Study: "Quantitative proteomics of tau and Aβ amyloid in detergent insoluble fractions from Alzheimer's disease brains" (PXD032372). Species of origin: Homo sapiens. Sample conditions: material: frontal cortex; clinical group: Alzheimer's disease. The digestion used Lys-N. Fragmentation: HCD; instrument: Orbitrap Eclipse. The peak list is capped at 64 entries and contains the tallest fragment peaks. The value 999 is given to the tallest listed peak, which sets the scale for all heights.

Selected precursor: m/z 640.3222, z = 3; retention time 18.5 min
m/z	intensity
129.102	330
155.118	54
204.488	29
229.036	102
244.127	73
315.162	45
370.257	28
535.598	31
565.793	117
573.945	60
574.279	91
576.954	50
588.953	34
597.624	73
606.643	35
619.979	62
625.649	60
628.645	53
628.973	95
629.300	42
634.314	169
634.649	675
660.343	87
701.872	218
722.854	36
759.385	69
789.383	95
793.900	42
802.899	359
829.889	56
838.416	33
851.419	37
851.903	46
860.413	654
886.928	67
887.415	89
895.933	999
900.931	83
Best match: KADSN(deam)KTRIDEANQRAT
Confidence: 98%
Mods: deamidation on N5
Formula: C76H131N27O31
Calculated mass: 1917.9504 Da
Mass error: -2.9 ppm
Explained intensity: 77%
Backbone bonds with an ion: 8 of 16
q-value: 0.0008
From protein: Synaptosomal-associated protein 25 (SNAP25, P60880)
Protein's organism: Homo sapiens
Ions assigned:
129.102	330	?
155.118	54	?
204.488	29	?
229.036	102	?
244.127	73	int(N(deam)K)
315.162	45	b(3)+
370.257	28	?
535.598	31	?
565.793	117	b(10)++
573.945	60	y(15)+++
574.279	91	y(15)+++ isotope
576.954	50	?
588.953	34	?
597.624	73	y(16)+++
606.643	35	?
619.979	62	?
625.649	60	?
628.645	53	?
628.973	95	?
629.300	42	?
634.314	169	precursor-H2O+++
634.649	675	precursor-NH3+++
660.343	87	y(6)+
701.872	218	y(12)++
722.854	36	b(13)++
759.385	69	y(13)++
789.383	95	y(7)+
793.900	42	y(14)-H2O++
802.899	359	y(14)++
829.889	56	?
838.416	33	?
851.419	37	?
851.903	46	y(15)-NH3++
860.413	654	y(15)++
886.928	67	y(16)-H2O++
887.415	89	y(16)-NH3++
895.933	999	y(16)++
900.931	83	?